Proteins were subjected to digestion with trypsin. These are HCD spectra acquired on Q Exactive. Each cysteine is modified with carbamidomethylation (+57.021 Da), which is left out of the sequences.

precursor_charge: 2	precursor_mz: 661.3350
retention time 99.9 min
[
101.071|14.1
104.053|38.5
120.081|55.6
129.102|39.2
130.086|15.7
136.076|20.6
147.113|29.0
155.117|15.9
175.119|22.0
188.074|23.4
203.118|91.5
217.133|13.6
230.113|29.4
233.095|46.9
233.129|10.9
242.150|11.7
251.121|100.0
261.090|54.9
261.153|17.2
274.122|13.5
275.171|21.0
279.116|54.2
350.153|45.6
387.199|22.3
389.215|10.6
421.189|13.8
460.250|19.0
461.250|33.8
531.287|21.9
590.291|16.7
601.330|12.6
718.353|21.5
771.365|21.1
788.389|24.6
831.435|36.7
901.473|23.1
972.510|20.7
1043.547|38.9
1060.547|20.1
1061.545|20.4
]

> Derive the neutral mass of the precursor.
In daltons, 1320.655, from (m/z − 1.00728) × 2.

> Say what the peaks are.
147.11,y1
261.15,y2
389.22,y3
460.25,y4
531.29,y5
788.39,y7
901.47,y8
972.51,y9
1043.55,y10
279.12,b2
350.15,b3
421.19,b4
129.10,y1-H2O
130.09,y1-NH3
771.37,y7-NH3
251.12,a2
242.15,int LQ
274.12,int MAA
101.07,Imm-Q
104.05,Imm-M
120.08,Imm-F

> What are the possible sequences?
FMAALQEAAQNK 99%

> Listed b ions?
b2, b3 and b4.

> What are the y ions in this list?
y1, y2, y3, y4, y5, y7, y8, y9 and y10.

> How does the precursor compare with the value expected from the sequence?
Theory gives m/z 661.3321; the error is then +4.4 ppm.

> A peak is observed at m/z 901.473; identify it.
m/z: 901.473 | Ion: y8 | Description: the last 8 residues (LQEAAQNK), charge 1+